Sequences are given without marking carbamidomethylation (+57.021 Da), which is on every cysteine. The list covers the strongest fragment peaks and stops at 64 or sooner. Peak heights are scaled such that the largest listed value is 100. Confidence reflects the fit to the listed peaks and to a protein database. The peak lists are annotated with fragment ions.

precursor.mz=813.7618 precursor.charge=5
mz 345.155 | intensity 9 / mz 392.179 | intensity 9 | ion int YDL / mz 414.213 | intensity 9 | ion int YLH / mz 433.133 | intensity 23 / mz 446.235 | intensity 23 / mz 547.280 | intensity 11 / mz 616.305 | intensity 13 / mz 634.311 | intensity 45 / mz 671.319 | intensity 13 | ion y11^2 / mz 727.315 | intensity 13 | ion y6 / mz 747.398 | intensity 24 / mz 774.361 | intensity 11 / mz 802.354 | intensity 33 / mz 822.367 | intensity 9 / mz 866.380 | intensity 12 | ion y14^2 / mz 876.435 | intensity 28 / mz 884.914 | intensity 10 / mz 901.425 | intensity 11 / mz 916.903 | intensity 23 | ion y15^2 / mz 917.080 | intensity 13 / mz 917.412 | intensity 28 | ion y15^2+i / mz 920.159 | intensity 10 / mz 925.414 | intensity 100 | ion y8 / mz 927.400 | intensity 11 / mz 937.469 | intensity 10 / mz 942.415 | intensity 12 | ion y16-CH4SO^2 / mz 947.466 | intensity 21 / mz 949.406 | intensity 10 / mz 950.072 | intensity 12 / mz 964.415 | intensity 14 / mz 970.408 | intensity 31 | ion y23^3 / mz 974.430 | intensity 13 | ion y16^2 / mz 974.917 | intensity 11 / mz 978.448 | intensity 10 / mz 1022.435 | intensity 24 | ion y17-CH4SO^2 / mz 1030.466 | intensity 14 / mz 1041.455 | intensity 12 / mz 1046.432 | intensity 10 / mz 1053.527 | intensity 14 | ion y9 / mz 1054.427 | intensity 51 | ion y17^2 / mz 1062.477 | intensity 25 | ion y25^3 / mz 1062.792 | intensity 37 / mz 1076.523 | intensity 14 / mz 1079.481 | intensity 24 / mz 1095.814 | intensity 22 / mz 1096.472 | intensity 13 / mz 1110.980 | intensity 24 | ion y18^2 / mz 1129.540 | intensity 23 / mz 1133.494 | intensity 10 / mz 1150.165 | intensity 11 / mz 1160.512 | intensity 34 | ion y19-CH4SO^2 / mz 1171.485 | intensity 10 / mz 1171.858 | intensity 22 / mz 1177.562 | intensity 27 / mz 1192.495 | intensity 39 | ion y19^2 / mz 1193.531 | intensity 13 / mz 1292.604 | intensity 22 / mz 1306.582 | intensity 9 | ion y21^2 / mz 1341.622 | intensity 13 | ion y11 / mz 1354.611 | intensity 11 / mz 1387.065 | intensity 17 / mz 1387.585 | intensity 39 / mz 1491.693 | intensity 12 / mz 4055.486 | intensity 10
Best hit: FAGNYDLVYLHCEVYLCDTM[Oxidation]NEKCKPTCSGTRF
Match confidence: 0.90
Mods: oxidation on M20
Mass error: +1.3 ppm
Matched intensity: 40%
Cleavages seen: 13 of 32
From protein: Uromodulin (UMOD, P07911)
Position in protein: 555-587
Protein's organism: Homo sapiens
Precursor neutral mass: 4063.773 Da

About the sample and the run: Derived from Homo sapiens. Recorded for this sample: material: urine; method: MStern blot, Q Exactive, 75 min gradient, DDA. Spectra were acquired by HCD fragmentation.